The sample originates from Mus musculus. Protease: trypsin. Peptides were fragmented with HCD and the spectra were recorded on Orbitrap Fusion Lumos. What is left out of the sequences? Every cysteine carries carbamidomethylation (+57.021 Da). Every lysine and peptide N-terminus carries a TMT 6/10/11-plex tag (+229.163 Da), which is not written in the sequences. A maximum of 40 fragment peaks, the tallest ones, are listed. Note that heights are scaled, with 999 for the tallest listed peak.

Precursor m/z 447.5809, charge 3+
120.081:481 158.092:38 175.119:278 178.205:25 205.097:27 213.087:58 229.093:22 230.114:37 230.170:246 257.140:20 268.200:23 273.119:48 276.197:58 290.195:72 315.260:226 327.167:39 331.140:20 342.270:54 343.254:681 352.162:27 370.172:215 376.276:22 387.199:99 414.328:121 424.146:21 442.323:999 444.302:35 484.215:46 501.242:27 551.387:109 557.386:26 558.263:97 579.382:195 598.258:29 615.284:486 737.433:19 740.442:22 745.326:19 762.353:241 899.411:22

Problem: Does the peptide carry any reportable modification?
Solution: None.

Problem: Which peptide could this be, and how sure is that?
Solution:
#1 IVHFGGNPDR	confident, 99%

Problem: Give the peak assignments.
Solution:
- 120.08: imm(F)
- 158.09: y1-NH3
- 175.12: y1
- 205.10: FG internal
- 213.09: PD internal
- 229.09: GGN internal
- 230.17: intact tag
- 273.12: y2-NH3
- 290.20: b3++
- 315.26: a1
- 343.25: b1
- 370.17: y3-NH3
- 387.20: y3
- 414.33: a2
- 442.32: b2
- 484.22: y4-NH3
- 501.24: y4
- 551.39: a3
- 558.26: y5
- 579.38: b3
- 598.26: y6-NH3
- 615.28: y6
- 745.33: y7-NH3
- 762.35: y7
- 899.41: y8

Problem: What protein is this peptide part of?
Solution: Pyrethroid hydrolase Ces2e (Ces2e, Q8BK48), residues 212 to 221.

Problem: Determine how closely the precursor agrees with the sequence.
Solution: Error in ppm: +0.7 (calculated m/z 447.5806).

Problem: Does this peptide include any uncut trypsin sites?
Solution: Missed cleavages: none.